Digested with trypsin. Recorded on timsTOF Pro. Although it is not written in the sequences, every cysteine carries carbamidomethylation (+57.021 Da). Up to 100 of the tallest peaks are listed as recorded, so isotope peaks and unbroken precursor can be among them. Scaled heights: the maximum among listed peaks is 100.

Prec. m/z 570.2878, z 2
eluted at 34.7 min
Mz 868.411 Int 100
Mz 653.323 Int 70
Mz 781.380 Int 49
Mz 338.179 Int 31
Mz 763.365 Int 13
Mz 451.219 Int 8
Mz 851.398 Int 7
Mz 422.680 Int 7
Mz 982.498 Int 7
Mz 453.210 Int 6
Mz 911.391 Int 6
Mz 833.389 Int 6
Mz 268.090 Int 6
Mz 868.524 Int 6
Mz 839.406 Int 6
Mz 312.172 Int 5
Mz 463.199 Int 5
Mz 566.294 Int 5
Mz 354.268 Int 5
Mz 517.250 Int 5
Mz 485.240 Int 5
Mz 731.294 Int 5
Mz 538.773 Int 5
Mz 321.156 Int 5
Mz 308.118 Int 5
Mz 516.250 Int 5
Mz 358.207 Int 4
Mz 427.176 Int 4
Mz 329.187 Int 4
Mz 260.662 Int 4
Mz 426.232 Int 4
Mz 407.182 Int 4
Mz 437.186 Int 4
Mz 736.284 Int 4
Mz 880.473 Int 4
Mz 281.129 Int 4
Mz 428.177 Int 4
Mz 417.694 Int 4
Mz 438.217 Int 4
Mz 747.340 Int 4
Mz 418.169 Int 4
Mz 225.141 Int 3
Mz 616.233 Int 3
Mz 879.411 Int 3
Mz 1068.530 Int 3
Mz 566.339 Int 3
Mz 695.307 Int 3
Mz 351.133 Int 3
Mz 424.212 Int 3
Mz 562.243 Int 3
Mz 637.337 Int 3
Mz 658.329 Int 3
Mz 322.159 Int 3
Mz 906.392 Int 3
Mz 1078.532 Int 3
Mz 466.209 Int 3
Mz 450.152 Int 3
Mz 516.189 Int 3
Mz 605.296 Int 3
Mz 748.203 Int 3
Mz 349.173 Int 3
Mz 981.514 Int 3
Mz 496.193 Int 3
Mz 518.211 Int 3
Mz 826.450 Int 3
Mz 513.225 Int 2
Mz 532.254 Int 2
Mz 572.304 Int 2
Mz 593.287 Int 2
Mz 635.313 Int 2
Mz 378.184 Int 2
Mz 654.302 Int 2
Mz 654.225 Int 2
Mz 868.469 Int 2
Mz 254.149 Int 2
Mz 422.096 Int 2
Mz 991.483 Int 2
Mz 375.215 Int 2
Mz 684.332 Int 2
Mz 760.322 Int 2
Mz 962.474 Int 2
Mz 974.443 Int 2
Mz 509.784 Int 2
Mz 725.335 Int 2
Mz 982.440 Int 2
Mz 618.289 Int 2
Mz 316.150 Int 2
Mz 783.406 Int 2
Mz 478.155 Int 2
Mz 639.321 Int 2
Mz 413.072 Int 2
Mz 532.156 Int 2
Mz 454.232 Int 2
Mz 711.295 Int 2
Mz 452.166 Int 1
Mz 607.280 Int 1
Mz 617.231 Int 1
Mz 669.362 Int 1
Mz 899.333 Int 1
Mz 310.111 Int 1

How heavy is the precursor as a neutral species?
Neutral mass = 2 × (m/z − 1.00728) = 1138.561 Da.

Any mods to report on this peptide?
No.

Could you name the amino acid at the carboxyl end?
That is arginine (R).

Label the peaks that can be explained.
mz,ion
338.179,y2 +YR
453.210,y3 +D
566.294,y4 +L
653.323,y5 +S
781.380,y6 +Q
868.411,y7 +S
981.514,y8 +L
1068.530,y9 +S
321.156,y2-NH3
635.313,y5-H2O
763.365,y6-H2O
851.398,y7-NH3
254.149,b3-H2O
669.362,b7-H2O
316.150,internal-SLD

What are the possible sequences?
ASLSQSLDYR
Certainty: very strong
Alternative assignments: -